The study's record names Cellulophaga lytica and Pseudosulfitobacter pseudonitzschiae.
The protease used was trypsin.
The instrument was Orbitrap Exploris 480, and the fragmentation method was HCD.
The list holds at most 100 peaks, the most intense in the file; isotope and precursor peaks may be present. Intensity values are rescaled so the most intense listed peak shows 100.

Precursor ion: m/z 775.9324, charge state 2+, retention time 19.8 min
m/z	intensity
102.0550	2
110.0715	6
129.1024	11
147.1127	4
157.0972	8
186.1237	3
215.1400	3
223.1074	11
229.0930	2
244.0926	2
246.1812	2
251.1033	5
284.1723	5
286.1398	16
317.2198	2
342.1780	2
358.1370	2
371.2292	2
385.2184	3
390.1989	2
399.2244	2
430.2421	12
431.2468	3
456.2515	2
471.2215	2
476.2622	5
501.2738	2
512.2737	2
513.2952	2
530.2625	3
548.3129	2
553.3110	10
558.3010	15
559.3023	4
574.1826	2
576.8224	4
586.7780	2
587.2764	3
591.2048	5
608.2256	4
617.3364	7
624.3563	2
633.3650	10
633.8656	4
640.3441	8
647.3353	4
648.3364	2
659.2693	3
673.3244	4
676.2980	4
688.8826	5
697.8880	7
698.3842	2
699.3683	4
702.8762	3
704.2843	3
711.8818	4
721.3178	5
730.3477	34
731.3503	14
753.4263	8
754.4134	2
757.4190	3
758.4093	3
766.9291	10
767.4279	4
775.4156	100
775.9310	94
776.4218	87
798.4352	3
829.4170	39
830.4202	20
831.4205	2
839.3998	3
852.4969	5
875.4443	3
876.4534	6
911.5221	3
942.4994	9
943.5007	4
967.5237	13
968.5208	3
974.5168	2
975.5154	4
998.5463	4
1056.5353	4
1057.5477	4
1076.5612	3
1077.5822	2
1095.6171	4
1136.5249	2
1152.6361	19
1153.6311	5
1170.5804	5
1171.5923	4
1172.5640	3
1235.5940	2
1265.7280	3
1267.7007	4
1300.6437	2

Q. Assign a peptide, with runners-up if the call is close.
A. GVEIGKDVLSPATHK, 0.99

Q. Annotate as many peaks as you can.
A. 102.06 = Imm-E | 110.07 = Imm-H | 129.10 = a2 | 147.11 = y1 | 157.10 = b2 | 284.17 = y2 | 286.14 = b3 | 371.23 = a4 | 385.22 = y3 | 399.22 = b4 | 456.25 = b5 | 548.31 = b11++ | 553.31 = y5 | 576.82 = y11++ | 624.36 = y12-H2O++ | 633.37 = y12++ | 633.87 = y12++ M+1 | 640.34 = y6 | 688.88 = y13-H2O++ | 697.89 = y13++ | 698.38 = y13++ M+1 | 699.37 = b7 | 702.88 = b14++ | 753.43 = y7 | 766.93 = precursor-H2O++ | 767.43 = precursor-H2O++ M+1 | 775.93 = precursor++ | 798.44 = b8 | 852.50 = y8 | 911.52 = b9 | 967.52 = y9 | 968.52 = y9 M+1 | 998.55 = b10 | 1077.58 = b11-H2O | 1095.62 = b11 | 1152.64 = y11 | 1153.63 = y11 M+1 | 1265.73 = y12 | 1267.70 = b13
Further peaks fit a co-eluting peptide: SYENNIVGDGAPTGR [z=2] - 251.10 = b2 | 430.24 = y4 | 558.30 = y6 | 673.32 = y7 | 721.32 = b6 | 730.35 = y8 | 829.42 = y9 | 942.50 = y10 | 1170.58 = y12